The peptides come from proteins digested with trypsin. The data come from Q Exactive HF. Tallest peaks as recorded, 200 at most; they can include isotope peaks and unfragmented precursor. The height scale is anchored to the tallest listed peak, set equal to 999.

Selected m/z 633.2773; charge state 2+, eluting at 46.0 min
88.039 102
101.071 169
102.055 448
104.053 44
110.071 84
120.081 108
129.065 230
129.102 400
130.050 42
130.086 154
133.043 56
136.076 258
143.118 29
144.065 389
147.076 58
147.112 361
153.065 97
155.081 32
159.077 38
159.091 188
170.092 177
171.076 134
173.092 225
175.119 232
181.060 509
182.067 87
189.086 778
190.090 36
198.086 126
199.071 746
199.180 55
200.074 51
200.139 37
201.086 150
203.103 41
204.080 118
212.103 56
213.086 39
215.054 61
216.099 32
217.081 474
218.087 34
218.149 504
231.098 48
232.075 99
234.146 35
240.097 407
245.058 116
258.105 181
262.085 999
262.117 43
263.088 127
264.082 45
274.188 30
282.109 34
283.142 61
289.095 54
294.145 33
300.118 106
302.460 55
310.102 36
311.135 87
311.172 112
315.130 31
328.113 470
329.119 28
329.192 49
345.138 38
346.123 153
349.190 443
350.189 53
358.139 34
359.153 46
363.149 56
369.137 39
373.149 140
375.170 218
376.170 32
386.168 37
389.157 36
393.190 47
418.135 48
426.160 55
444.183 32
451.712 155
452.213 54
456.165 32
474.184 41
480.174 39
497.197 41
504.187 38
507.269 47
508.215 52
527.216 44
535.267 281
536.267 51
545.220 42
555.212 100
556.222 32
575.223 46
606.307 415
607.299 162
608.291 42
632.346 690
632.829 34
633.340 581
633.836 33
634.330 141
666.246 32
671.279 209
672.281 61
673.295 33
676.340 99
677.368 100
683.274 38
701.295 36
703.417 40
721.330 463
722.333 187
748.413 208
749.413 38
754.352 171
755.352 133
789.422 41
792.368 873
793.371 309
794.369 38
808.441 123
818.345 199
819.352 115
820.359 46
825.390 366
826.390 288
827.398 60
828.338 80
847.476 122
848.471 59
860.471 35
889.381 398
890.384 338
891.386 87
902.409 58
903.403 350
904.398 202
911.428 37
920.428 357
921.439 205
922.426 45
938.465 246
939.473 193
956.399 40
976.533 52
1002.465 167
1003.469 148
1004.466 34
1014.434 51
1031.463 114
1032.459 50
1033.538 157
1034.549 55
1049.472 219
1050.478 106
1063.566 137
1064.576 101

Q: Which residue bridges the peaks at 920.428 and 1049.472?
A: The match is glutamate (E): gap 129.044, residue mass 129.043.

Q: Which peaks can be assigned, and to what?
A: y1+ +K at 147.112, y2+ +A at 218.149, y3+ +M at 349.190, y4+ +W at 535.267, y5+ +A at 606.307, y6+ +D at 721.330, y7+ +A at 792.368, y8+ +Q at 920.428, y9+ +E at 1049.472, b2+ +DT at 217.081, b3+ +E at 346.123, b4+ +Q at 474.184, b5+ +A at 545.220, y1-H2O+ at 129.102, y1-NH3+ at 130.086, y2-H2O+ at 200.139, y8-H2O+ at 902.409, y8-NH3+ at 903.403, y8-H2O++ at 451.712, y9-H2O+ at 1031.463, b2-H2O+ at 199.071, b3-H2O+ at 328.113, b4-H2O+ at 456.165, a1+ at 88.039, a2+ at 189.086, internal TE-CO at 203.103, internal TE-H2O at 213.086, internal TE at 231.098, internal QAD at 315.130, internal TEQ at 359.153, internal DAW at 373.149, internal QADA at 386.168, internal DAWM at 504.187, immonium Q at 101.071, immonium E at 102.055, immonium M at 104.053, immonium W at 159.091, a2+ isotope at 190.090, b2-H2O+ isotope at 200.074, b2+ isotope at 218.087, b3-H2O+ isotope at 329.119, y3+ isotope at 350.189, y8-H2O++ isotope at 452.213, y4+ isotope at 536.267, y6+ isotope at 722.333, y7+ isotope at 793.371, y7+ 2nd isotope at 794.369, y8+ isotope at 921.439, y9-H2O+ isotope at 1032.459, y9+ isotope at 1050.478

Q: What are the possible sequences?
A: DTEQADAWMAK (very strong, 99%)

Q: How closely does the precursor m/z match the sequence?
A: By calculation the m/z is 633.2770, which means an error of +0.5 ppm.

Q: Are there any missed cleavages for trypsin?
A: No missed sites.

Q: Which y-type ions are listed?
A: y1, y2, y3, y4, y5, y6, y7, y8 and y9.